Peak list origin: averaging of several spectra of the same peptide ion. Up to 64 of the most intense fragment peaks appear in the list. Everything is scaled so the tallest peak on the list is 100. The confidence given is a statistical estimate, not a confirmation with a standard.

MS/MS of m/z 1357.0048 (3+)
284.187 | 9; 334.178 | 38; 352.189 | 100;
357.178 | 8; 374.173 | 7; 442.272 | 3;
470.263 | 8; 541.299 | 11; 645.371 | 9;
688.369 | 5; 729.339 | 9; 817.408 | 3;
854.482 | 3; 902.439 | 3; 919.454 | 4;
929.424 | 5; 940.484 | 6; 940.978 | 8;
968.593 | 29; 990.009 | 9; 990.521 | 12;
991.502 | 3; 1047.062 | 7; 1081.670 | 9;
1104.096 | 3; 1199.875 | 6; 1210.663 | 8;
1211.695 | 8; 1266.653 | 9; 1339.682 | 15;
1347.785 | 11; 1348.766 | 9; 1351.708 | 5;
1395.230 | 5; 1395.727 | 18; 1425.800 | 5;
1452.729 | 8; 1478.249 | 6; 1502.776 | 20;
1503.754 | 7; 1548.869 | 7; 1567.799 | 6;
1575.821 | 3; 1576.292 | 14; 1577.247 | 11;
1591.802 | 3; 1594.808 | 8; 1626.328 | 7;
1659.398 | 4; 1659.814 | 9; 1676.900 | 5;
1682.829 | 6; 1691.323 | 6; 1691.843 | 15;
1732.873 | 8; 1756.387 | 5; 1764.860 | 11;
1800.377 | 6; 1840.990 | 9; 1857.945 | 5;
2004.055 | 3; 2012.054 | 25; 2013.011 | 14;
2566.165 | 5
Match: AGVELAFETM(+15.99)VDSGIIEESAYYESLHELPLIAN(+0.98)TIAR [0.90]
Mods: oxidation on M10 and deamidation on N33 | Monoisotopic mass: 4067.9925 Da | Matched intensity: 27% | Protein match: Ketol-acid reductoisomerase (NADP(+)) (ilvC, P05793) | Organism: Escherichia coli
Identified fragments:
357.178,b4
442.272,y4-H2O
470.263,b5
541.299,b6
688.369,b7
817.408,b8
1211.695,y11
1348.766,y12
1395.727,y25 2+
1502.776,y27 2+
1548.869,y14
1576.292,y28 2+
1682.829,y30-NH3 2+
1691.323,y30 2+
1691.843,y30 2+ isotope
1732.873,y31-CH4SO 2+
1764.860,y31 2+
1800.377,y32 2+
1840.990,y16
2004.055,y17

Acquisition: The sample comes from Escherichia coli. MS/MS fragmentation: HCD.